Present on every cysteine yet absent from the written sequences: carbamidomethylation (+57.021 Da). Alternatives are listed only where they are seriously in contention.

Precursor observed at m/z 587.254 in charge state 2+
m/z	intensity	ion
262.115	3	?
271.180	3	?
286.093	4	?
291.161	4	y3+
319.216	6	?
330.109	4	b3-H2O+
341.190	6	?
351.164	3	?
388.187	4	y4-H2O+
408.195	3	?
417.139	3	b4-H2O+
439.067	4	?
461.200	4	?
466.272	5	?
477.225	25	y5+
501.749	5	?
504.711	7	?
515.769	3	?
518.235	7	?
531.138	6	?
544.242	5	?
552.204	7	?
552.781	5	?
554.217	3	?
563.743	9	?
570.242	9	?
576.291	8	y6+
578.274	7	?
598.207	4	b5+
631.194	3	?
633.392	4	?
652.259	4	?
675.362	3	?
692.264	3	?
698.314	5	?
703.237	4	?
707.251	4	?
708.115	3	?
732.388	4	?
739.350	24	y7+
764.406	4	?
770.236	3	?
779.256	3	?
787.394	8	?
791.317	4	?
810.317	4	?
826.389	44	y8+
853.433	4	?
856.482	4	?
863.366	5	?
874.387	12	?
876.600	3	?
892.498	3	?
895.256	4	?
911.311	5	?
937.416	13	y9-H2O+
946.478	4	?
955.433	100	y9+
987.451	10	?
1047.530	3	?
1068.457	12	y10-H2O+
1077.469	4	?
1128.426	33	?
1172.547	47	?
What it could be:
1. SMESYVADGSK: confident, 99%
Theoretical neutral mass: 1172.5020 Da
Explained intensity: 44%
Protein: Alpha-aminoadipate reductase (PDIGIT_LOCUS1654, A0A9W4U6L3)
Position in protein: 1187-1197
Taxon: Periconia digitata

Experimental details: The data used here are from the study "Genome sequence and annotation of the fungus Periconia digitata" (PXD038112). Species: Periconia digitata. Enzyme used for proteolysis: trypsin. The experiment used timsTOF Pro as its mass spectrometer.